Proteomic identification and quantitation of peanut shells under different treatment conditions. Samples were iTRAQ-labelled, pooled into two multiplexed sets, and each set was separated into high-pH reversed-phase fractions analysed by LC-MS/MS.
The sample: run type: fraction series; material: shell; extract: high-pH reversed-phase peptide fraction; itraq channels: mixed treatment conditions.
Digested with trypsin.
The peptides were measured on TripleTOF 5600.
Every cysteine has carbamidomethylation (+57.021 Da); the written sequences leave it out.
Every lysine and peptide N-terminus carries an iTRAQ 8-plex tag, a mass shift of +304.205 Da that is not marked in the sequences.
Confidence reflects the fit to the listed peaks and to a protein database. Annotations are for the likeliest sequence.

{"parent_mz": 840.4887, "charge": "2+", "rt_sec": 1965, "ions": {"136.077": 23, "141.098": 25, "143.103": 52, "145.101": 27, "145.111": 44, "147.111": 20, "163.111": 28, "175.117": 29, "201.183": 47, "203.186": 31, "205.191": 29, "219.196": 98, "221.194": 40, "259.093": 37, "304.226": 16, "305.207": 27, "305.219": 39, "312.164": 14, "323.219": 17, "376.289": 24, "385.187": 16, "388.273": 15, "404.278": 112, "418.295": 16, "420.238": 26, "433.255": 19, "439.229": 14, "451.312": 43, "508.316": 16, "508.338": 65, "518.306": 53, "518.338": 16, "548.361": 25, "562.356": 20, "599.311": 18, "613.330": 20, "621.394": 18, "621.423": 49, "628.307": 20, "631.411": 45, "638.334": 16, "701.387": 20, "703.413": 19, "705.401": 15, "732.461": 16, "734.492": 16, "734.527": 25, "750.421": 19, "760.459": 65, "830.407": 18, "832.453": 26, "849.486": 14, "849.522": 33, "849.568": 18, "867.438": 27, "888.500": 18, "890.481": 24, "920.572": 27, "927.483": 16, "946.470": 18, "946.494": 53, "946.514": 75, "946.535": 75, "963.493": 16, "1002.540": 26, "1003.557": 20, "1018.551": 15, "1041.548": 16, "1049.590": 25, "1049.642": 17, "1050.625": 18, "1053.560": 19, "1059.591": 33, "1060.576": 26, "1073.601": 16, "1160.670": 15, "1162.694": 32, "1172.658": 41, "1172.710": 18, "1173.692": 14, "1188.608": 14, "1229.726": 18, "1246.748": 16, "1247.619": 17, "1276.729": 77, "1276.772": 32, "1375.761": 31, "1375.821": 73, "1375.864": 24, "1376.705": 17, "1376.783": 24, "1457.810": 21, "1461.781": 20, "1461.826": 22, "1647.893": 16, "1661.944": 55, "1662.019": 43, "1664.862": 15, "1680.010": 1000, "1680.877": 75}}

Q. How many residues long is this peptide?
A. Peptide length = 10 residues.

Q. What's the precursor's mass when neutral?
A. Applying (m/z − 1.00728) × 2 yields 1678.963 Da.

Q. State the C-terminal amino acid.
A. K, that is, lysine.

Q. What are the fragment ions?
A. 1680.010 (p); 404.278 (b1); 1276.729 (y9); 946.514 (b6); 508.338 (y2); 760.459 (b4); 621.423 (y3); 631.411 (b3); 451.312 (y1); 1172.658 (b8); 849.522 (y5); 1059.591 (b7); 1162.694 (y8); 305.207 (cleaved tag); 920.572 (y6); 1049.590 (y7); 376.289 (a1); 1229.726 (b9); 1041.548 (b7-H2O); 732.461 (a4); 518.338 (b2); 734.492 (y4)

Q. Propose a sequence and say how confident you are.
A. {"VNLEADILGK": "almost certain, 99%"}

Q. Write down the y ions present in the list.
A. y1, y2, y3, y4, y5, y6, y7, y8 and y9.

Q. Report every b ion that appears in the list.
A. b1, b2, b3, b4, b6, b7, b8 and b9.

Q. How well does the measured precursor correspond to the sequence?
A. Taking 840.5112 as the calculated m/z, the error equals -26.8 ppm.